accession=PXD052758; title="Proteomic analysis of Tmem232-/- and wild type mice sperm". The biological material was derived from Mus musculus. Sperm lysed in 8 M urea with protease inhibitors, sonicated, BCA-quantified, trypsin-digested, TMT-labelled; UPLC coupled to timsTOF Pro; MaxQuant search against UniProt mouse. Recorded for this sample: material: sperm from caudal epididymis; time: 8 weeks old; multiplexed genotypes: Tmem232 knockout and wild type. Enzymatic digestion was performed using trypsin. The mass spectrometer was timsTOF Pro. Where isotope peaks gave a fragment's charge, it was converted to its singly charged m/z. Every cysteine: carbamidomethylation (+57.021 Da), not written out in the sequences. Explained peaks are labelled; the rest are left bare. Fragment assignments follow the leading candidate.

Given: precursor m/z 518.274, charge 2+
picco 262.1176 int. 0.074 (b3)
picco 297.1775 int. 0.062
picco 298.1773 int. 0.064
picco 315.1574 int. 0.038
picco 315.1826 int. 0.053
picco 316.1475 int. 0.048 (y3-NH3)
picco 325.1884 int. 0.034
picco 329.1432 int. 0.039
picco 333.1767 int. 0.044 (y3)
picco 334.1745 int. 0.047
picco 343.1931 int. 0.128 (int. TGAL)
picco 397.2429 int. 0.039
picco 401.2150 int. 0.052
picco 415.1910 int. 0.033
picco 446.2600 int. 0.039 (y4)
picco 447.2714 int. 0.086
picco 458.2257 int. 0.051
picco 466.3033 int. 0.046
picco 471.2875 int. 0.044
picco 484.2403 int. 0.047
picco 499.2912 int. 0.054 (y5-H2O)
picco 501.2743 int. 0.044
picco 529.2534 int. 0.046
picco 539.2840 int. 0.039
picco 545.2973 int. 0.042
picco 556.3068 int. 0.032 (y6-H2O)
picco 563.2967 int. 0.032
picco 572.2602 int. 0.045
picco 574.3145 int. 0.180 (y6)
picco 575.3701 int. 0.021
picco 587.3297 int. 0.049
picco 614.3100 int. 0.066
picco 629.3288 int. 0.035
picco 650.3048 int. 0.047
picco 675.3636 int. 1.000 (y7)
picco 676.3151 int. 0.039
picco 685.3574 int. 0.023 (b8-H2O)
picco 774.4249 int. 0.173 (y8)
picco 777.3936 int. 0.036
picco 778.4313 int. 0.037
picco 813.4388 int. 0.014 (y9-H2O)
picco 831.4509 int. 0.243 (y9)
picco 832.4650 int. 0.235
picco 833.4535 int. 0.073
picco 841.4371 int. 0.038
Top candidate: GFGVTGALDAK
Conf.: very high
Modified residues: none; Elemental formula: C46H74N12O15; Calculated monoisotopic mass: 1034.5397 Da; Bonds covered: 6 of 10; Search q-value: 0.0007; Taxon: Mus musculus; Observed mass: 1034.533 Da; Stretches of unproven order: G1-F2, G6-A7, D9-K11